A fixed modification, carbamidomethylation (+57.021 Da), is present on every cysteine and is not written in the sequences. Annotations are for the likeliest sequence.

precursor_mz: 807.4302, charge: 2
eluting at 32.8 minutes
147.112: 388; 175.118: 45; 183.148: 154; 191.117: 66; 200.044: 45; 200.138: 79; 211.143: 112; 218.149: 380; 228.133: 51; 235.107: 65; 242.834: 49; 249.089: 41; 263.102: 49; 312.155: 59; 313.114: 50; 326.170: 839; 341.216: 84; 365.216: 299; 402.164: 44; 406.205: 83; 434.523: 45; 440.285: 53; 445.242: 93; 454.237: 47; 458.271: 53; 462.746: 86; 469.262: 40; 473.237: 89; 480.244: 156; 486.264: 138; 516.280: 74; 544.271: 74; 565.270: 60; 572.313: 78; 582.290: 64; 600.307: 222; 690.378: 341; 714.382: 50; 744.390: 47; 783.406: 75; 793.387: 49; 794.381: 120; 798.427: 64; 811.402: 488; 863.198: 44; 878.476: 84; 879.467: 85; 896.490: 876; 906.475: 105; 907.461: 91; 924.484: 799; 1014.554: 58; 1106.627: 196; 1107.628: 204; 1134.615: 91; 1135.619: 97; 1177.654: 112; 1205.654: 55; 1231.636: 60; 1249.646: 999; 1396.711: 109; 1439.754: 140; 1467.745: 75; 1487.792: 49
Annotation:
1249.65  b11
896.49  a8
326.17  int(PLD)
924.48  b8
811.40  b7
147.11  y1
218.15  y2
690.38  y6
365.22  y3
600.31  b5
1107.63  a10 M+1
1106.63  a10
480.24  y4
183.15  int(LP-CO)
1439.75  a13
486.26  b4
794.38  b7-NH3
211.14  int(LP)
1396.71  b12
906.48  b8-H2O
1135.62  b10 M+1
907.46  b8-NH3
1134.62  b10
473.24  int(PLDF)
462.75  b8²⁺
406.21  b7²⁺
200.14  y2-H2O
572.31  a5
1467.75  b13
783.41  a7
544.27  int(PLDFA)
235.11  int(DF-CO)
582.29  b5-H2O
798.43  p-H2O²⁺
1231.64  b11-H2O
312.16  b3-H2O
1014.55  y9
458.27  a4
228.13  int(NL)
263.10  int(DF)
793.39  b7-H2O
454.24  b8-NH3²⁺
Call: ESLRNPNLPLDFAK
Certainty: 99%
Mods: none | Elemental formula: C72H116N20O22 | Calculated monoisotopic mass: 1612.8573 Da | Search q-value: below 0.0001 | From protein: NADH:flavin oxidoreductase/NADH oxidase (Fjoh_1165, A5FKS1) | Position in protein: 326-339 | Organism: Flavobacterium johnsoniae | Precursor neutral mass: 1612.846 Da | Stretches of unproven order: E1-R4, P6-N7, P9-L10

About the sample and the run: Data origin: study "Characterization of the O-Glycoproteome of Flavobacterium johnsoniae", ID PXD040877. Organism(s): Flavobacterium johnsoniae UW101. Sample conditions: strain: UW101; material: soluble fraction; extract: SDS-PAGE gel bands, trypsin digest. The digest was prepared with trypsin. Mass spectrometer: Orbitrap Fusion Lumos.